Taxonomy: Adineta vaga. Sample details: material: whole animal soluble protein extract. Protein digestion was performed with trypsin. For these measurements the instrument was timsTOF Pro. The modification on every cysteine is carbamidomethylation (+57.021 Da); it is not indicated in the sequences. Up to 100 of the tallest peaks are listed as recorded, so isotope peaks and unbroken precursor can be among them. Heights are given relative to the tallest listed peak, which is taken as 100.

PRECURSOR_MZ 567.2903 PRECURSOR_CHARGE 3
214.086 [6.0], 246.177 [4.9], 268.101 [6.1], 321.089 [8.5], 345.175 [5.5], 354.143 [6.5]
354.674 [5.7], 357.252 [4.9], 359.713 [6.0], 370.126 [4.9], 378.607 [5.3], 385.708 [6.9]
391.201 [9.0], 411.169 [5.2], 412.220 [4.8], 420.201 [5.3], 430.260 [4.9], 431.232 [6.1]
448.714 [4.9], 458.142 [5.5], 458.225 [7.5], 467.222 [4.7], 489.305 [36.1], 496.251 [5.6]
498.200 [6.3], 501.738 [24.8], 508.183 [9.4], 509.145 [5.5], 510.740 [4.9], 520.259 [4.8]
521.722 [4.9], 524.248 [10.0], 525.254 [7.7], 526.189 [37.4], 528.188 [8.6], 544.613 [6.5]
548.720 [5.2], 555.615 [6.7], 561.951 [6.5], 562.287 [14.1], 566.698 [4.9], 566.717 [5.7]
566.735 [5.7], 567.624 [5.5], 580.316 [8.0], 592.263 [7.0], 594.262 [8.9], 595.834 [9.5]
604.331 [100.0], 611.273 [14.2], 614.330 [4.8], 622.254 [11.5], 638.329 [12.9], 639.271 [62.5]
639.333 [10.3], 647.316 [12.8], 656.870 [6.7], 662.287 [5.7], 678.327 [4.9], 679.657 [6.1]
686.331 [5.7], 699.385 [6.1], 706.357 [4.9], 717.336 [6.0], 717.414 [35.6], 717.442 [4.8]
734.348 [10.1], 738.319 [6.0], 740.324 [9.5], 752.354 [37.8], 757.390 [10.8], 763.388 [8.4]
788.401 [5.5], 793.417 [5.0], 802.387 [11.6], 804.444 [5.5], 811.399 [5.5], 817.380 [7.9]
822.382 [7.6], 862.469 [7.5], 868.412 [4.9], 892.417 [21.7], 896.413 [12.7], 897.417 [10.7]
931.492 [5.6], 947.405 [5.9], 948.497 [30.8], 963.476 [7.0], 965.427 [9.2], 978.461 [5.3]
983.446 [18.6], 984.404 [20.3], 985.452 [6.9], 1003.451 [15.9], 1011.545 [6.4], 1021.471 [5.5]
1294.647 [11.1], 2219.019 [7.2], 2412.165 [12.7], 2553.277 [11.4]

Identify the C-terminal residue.
K (lysine).

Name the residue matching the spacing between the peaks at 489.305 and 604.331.
The interval measures 115.026 and matches aspartate (D), residue mass 115.027.

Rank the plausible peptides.
DGSEHIISGSIDDKVK [99%]

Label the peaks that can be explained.
y5 604.331
b6 639.271
b7 752.354
b5 526.189
y4 489.305
y6 717.414
y9 948.497
b10 983.446
b9 896.413
b9 iso1 897.417
b7-H2O 734.348
b5-H2O 508.183
b10-H2O 965.427
int. DDKV 458.225
int. SEH 354.143
y8++ 431.232
int. ISGS 345.175
y7 804.444
b8++ 420.201
b9++ 448.714
a9 868.412
y2 246.177
y3-NH3 357.252
int. SEHI 467.222